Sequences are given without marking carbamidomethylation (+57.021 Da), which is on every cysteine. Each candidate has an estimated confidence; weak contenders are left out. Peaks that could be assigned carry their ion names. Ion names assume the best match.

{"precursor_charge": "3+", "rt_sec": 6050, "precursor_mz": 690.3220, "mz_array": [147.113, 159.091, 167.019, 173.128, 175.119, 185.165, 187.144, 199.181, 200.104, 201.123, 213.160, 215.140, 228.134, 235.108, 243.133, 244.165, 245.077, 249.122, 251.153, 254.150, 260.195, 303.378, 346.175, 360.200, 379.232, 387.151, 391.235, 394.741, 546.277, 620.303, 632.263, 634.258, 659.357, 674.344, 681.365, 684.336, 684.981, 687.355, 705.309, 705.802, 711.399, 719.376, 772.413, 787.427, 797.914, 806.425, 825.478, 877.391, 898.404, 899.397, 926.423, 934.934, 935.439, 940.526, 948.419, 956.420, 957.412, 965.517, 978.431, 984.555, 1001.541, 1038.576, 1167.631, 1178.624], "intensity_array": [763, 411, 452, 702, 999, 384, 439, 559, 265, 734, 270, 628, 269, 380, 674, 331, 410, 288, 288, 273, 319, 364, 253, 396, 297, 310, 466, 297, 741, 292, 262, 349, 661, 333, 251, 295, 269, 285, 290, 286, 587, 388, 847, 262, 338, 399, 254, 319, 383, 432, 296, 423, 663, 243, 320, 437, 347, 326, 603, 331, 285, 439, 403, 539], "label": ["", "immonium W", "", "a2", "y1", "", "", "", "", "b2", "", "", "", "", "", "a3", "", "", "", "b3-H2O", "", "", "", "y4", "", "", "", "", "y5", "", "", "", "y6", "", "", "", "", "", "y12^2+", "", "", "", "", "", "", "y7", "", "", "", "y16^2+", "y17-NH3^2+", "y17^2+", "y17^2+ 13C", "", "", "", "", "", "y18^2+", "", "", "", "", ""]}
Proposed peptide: LSASSLTMESFAFLWAGGR with a calcium ion in place of two protons (+37.947 Da); the site is not settled - probable
Protein: Heterogeneous nuclear ribonucleoprotein U (HNRNPU, Q00839) | Protein positions: 306-324 | Neutral mass: 2067.944 Da

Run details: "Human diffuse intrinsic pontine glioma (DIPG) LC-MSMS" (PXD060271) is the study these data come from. Sample species: Homo sapiens. The peptides result from digestion with trypsin. Recorded with HCD fragmentation (instrument: Q Exactive HF).